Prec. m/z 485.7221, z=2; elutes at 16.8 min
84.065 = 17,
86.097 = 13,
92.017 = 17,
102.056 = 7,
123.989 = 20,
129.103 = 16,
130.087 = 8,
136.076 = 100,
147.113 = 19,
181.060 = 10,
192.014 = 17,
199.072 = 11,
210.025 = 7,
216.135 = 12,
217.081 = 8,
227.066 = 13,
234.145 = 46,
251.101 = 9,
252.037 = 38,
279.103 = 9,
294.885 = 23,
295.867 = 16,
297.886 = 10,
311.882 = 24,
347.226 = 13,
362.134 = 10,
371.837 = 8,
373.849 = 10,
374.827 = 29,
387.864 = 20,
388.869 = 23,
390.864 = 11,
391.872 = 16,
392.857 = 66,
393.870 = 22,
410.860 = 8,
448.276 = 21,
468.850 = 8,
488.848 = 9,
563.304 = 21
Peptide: EDYDTLSK
How sure: 99%
Modifications: none; Formula: C41H63N9O18; Precursor error: +0.6 ppm; Intensity explained: 39%; Cleavages seen: 5 of 7; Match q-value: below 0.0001; Protein match: Iron-compound ABC transporter, iron compound-binding protein (SP_1032, A0A0H2UPT5); Precursor neutral mass: 969.430 Da; Stretches of unproven order: E1-Y3
Interpreted peaks:
84.065 = 17 (unassigned),
86.097 = 13 (Imm-L/I),
92.017 = 17 (unassigned),
102.056 = 7 (a(1)),
123.989 = 20 (unassigned),
129.103 = 16 (y(1)-H2O),
130.087 = 8 (y(1)-NH3),
136.076 = 100 (Imm-Y),
147.113 = 19 (y(1)),
181.060 = 10 (unassigned),
192.014 = 17 (unassigned),
199.072 = 11 (unassigned),
210.025 = 7 (unassigned),
216.135 = 12 (y(2)-H2O),
217.081 = 8 (a(2)),
227.066 = 13 (b(2)-H2O),
234.145 = 46 (y(2)),
251.101 = 9 (unassigned),
252.037 = 38 (unassigned),
279.103 = 9 (unassigned),
294.885 = 23 (unassigned),
295.867 = 16 (unassigned),
297.886 = 10 (unassigned),
311.882 = 24 (unassigned),
347.226 = 13 (y(3)),
362.134 = 10 (unassigned),
371.837 = 8 (unassigned),
373.849 = 10 (unassigned),
374.827 = 29 (unassigned),
387.864 = 20 (unassigned),
388.869 = 23 (unassigned),
390.864 = 11 (unassigned),
391.872 = 16 (unassigned),
392.857 = 66 (unassigned),
393.870 = 22 (unassigned),
410.860 = 8 (unassigned),
448.276 = 21 (y(4)),
468.850 = 8 (unassigned),
488.848 = 9 (unassigned),
563.304 = 21 (y(5))

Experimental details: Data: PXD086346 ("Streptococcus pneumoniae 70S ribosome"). Source species: Streptococcus pneumoniae TIGR4. Conditions of this sample: strain: TIGR4; material: purified 70S ribosome; genotype: wild type; extract: in-gel trypsin digest, three gel slices. The peptides result from digestion with trypsin. Measured on Q Exactive HF.